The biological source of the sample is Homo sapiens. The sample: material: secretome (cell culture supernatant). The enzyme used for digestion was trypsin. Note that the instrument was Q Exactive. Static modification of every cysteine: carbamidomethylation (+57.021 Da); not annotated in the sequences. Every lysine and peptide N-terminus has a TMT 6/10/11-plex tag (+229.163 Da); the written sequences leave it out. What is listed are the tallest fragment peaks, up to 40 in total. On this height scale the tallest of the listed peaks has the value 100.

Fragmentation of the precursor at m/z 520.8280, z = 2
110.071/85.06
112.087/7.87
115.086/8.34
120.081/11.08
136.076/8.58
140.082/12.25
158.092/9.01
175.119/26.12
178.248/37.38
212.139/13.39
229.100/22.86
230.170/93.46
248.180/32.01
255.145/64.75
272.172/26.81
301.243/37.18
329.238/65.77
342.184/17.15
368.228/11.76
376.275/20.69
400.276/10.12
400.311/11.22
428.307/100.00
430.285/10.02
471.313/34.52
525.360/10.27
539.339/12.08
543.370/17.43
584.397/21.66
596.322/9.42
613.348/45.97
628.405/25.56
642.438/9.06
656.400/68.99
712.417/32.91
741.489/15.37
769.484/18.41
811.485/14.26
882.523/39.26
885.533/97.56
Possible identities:
1. VVPMLPR 0.99
Modifications: only the fixed ones; Formula: C45[13C]4H86N11[15N]O10S; Calculated mass: 1039.6415 Da; Share of listed intensity explained: 59%; Bonds covered: 6 of 6; Source protein: DIS3-like exonuclease 2 (DIS3L2, Q8IYB7); Location: 440-446; Measured neutral mass: 1039.641 Da; Order not fixed by the main ion series: none
Fragment annotation:
- R-NH3 immonium, 112.09
- y1-NH3, 158.09
- y1, 175.12
- int PM, 229.10
- tag ion, 230.17
- y2-NH3, 255.15
- y2, 272.17
- a1, 301.24
- b1, 329.24
- int PML, 342.18
- y3-NH3, 368.23
- a2, 400.31
- b2, 428.31
- b3, 525.36
- y5-NH3, 596.32
- y5, 613.35
- a4, 628.41
- b4, 656.40
- y6, 712.42
- a5, 741.49
- b5, 769.48